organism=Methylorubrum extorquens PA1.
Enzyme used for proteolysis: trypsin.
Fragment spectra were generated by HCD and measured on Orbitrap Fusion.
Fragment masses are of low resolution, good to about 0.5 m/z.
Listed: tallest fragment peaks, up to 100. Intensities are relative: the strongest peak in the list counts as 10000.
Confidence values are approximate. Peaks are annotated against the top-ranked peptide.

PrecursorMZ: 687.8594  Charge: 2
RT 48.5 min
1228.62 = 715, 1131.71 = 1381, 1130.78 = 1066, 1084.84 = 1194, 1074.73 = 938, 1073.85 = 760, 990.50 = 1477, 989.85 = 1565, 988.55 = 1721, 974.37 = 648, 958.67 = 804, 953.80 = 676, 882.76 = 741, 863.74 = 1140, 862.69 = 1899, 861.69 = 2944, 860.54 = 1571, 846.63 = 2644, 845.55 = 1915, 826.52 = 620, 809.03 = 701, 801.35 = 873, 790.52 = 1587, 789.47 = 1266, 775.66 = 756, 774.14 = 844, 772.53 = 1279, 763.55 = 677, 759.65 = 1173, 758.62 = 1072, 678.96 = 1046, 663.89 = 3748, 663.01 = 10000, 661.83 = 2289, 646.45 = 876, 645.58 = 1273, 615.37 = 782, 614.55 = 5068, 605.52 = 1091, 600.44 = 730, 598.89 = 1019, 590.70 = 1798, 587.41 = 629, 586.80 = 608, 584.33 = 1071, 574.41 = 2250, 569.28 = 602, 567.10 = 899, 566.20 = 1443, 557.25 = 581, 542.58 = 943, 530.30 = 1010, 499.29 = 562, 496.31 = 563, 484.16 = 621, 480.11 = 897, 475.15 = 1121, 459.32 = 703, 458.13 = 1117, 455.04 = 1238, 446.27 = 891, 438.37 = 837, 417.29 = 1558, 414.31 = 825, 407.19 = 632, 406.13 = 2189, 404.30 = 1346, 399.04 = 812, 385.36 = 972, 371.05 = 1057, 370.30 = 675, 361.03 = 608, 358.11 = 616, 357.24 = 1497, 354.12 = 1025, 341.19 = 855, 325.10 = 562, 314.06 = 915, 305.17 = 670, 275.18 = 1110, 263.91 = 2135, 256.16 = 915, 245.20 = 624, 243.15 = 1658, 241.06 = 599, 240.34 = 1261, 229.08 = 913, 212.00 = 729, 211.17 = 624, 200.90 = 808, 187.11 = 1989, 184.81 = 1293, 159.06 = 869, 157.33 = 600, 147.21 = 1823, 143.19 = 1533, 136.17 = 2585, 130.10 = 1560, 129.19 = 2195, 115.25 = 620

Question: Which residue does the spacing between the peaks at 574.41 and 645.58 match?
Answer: The separation is 71.17, consistent with alanine (A) at residue mass 71.04.

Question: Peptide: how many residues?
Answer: It contains 13 residues.

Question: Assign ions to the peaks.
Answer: 147.21 y1, 275.18 y2, 404.30 y3, 574.41 y5, 645.58 y6, 758.62 y7, 845.55 y8, 958.67 y9, 187.11 b2, 417.29 b4, 530.30 b5, 801.35 b8, 1228.62 b12, 129.19 y1-H2O, 499.29 y4-H2O, 159.06 a2, 678.96 p-H2O++

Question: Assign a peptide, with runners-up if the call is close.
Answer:
- DADDLSIAGIEKK, probability 0.99

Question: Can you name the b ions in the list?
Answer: b2, b4, b5, b8 and b12.